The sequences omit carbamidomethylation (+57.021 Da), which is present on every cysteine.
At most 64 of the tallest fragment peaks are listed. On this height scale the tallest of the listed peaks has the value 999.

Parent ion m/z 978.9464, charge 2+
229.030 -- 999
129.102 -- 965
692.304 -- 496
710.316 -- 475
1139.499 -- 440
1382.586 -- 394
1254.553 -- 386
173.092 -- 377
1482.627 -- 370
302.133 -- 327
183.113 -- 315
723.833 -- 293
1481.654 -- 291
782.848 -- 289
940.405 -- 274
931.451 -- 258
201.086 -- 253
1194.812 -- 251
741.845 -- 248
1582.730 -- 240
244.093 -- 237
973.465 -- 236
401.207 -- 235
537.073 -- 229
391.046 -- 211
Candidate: KMTDSFTEQADQVTAEVG
Estimated confidence: probable
Chemical formula: C81H129N21O33S
Theoretical neutral mass: 1955.8782 Da
Cleavages seen: 5 of 17
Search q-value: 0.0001
Peak assignments: 302.133 is int(TAE), 692.304 is b6-H2O, 710.316 is b6, 782.848 is b14-H2O 2+, 940.405 is b8, 1139.499 is b10, 1382.586 is b12, 1481.654 is b13

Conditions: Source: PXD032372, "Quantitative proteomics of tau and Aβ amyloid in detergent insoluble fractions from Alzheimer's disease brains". The analysed material came from Homo sapiens. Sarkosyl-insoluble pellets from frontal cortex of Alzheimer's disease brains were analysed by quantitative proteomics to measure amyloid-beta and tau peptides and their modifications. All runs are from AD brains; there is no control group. Sample conditions: material: frontal cortex; clinical group: Alzheimer's disease. Protease: Lys-N. How were the spectra acquired? On Orbitrap Eclipse, using HCD.